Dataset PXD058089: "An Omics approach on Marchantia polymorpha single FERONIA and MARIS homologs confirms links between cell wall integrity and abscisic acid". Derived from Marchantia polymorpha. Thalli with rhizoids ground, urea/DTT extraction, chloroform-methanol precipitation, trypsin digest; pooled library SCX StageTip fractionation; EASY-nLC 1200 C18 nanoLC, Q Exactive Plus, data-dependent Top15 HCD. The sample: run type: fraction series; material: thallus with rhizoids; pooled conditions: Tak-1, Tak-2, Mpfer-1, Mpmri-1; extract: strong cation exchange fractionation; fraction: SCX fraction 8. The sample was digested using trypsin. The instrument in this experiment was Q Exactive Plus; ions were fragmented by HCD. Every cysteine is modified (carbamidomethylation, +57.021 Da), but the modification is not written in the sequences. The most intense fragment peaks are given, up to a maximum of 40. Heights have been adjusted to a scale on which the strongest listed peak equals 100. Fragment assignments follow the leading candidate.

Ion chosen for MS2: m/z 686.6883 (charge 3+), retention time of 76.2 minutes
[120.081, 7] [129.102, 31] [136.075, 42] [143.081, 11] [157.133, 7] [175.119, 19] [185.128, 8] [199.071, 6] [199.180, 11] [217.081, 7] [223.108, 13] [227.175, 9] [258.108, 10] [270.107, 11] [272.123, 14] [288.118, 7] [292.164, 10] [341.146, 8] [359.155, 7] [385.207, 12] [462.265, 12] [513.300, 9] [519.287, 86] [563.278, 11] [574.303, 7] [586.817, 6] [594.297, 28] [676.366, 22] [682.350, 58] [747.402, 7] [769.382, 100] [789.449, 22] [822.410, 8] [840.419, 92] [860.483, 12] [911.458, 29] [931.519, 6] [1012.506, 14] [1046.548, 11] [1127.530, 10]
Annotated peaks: y1 +R at 175.12, y4 +STV at 462.27, y5 +G at 519.29, y6 +Y at 682.35, y7 +S at 769.38, y8 +A at 840.42, y9 +A at 911.46, y10 +T at 1012.51, y11 +D at 1127.53, b2 +YK at 292.16, b5 +DGV at 563.28, b6 +L at 676.37, b7 +I at 789.45, b8 +A at 860.48, b9 +A at 931.52, b10 +D at 1046.55, b11++ +T at 574.30, y8-H2O at 822.41, internal AA at 143.08, internal IA-CO at 157.13, internal IA at 185.13, internal DT-H2O at 199.07, internal LI-CO at 199.18, internal DT at 217.08, internal LI at 227.18, internal AAD at 258.11, internal ADT-H2O at 270.11, internal DGV at 272.12, internal ADT at 288.12, internal AADT at 359.16, internal DGVL at 385.21, imm Y at 136.08
Peptide candidates:
#1 YKDGVLIAADTAASYGSTVR, 99%
Modified residues: none
Elemental formula: C90H144N24O31
Theoretical neutral mass: 2057.0429 Da
Intensity explained: 86%
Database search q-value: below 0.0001
Precursor neutral mass: 2057.043 Da